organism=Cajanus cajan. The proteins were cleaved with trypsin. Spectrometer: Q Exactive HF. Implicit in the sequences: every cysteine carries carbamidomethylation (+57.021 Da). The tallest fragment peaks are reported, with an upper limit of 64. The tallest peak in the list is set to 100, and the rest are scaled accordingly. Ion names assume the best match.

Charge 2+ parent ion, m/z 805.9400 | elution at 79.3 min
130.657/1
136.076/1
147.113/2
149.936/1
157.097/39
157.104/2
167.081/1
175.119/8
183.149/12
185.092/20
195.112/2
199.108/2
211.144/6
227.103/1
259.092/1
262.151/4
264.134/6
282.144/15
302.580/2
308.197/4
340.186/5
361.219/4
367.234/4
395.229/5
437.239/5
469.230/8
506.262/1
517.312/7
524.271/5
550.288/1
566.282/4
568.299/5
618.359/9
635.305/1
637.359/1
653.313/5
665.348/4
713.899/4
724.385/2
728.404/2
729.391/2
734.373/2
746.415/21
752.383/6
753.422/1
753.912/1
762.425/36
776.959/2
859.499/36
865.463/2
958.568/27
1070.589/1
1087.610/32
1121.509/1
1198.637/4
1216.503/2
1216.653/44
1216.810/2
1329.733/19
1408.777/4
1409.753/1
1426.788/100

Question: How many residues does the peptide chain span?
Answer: Residues: 15.

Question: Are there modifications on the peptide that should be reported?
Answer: No, none.

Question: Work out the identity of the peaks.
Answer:
175.119	y1
262.151	y2
361.219	y3
517.312	y5
618.359	y6
746.415	y7
859.499	y8
958.568	y9
1087.610	y10
1216.653	y11
1329.733	y12
1426.788	y13
713.899	y13 2+
762.425	y14 2+
185.092	b2
282.144	b3
395.229	b4
524.271	b5
653.313	b6
752.383	b7
865.463	b8
728.404	y7-H2O
729.391	y7-NH3
1070.589	y10-NH3
1198.637	y11-H2O
1408.777	y13-H2O
1409.753	y13-NH3
753.422	y14-H2O 2+
753.912	y14-NH3 2+
167.081	b2-H2O
264.134	b3-H2O
506.262	b5-H2O
635.305	b6-H2O
734.373	b7-H2O
157.097	a2
367.234	a4
724.385	a7
183.149	internal-PI-CO
195.112	internal-PP
211.144	internal-PI
259.092	internal-EE
308.197	internal-PPI
340.186	internal-PIE
437.239	internal-PPIE
469.230	internal-PIEE
566.282	internal-PPIEE
568.299	internal-PIEEV
665.348	internal-PPIEEV

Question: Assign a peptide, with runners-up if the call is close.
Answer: SPPIEEVIQTGVVSR
Conf.: 99%

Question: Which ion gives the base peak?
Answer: m/z 1426.788 is identified as y13, representing the last 13 residues (PIEEVIQTGVVSR), charge 1+.

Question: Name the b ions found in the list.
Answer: b2, b3, b4, b5, b6, b7 and b8.